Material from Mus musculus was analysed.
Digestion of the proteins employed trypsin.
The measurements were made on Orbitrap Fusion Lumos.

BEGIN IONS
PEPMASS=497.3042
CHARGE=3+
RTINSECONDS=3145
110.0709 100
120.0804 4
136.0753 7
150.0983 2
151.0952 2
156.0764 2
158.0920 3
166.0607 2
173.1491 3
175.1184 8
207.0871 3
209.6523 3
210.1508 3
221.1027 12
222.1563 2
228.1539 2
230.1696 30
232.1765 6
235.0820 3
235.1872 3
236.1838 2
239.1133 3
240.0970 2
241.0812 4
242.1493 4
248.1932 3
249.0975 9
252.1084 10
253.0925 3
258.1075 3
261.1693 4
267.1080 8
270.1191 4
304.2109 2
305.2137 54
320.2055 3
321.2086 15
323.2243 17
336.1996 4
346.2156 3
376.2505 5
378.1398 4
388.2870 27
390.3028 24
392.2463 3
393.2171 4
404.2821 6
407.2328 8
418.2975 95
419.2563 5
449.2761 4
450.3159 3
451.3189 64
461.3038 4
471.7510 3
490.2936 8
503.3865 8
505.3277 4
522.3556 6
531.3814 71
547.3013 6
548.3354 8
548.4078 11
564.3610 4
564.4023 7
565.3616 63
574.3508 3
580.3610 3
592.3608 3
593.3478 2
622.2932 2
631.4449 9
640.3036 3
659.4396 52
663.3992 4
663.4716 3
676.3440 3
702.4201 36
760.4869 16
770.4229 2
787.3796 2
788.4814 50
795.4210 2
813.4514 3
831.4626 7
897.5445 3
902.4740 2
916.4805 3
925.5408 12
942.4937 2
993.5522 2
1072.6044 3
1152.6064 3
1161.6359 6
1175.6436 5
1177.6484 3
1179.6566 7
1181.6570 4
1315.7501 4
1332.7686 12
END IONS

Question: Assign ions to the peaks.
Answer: [(451.3189, "y1 +K[TMTpro]"), (565.3616, "y2 +N"), (702.4201, "y3 +H"), (831.4626, "y4 +E"), (1072.6044, "y6 +LQ"), (418.2975, "b1 +[TMTpro]-L"), (531.3814, "b2 +L"), (659.4396, "b3 +Q"), (788.4814, "b4 +E"), (925.5408, "b5 +H"), (548.3354, "y2-NH3"), (813.4514, "y4-H2O"), (407.2328, "y4-H2O++"), (942.4937, "y5-NH3"), (471.7510, "y5-NH3++"), (390.3028, "a1"), (503.3865, "a2"), (631.4449, "a3"), (760.4869, "a4"), (897.5445, "a5"), (239.1133, "internal EH-CO"), (240.0970, "internal QE-H2O"), (242.1493, "internal LQ"), (249.0975, "internal EH-H2O"), (252.1084, "internal HN"), (258.1075, "internal QE"), (267.1080, "internal EH"), (110.0709, "imm H"), (305.2137, "cleaved tag")]

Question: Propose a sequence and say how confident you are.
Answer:
#1 [TMTpro]-LLQEHNK[TMTpro] (99%)